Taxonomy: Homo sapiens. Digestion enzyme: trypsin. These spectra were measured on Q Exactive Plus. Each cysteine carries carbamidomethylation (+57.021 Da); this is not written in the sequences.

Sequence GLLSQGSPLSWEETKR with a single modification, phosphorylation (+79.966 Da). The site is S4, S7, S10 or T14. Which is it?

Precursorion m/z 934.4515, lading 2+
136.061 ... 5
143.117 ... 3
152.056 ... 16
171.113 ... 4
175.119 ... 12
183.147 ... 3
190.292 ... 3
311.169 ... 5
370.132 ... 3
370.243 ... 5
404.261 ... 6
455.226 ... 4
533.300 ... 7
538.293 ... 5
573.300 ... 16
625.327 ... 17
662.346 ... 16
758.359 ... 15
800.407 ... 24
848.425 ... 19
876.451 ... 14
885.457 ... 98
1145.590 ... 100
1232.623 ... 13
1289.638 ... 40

The position is S4, as in GLLS[+79.9663]QGSPLSWEETKR. The signal assigned to y10 at 1232.623 and y11 at 1289.638 is compatible with S4 and not with S7. The signal assigned to y9^2+ at 573.300, y9 at 1145.590 and y11 at 1289.638 is compatible with S4 and not with S10. The observation of y6 at 848.425, y9 at 1145.590 and y11 at 1289.638 is consistent with S4 and inconsistent with T14.

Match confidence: 98%
Fragment assignments:
175.119: y1 +R
404.261: y3 +TK
533.300: y4 +E
662.346: y5 +E
848.425: y6 +W
1145.590: y9 +PLS
573.300: y9^2+
1232.623: y10 +S
1289.638: y11 +G
171.113: b2 +GL
800.407: y14-H3PO4^2+
538.293: b6-H3PO4
625.327: b7-H3PO4
143.117: a2
885.457: parent-H3PO4^2+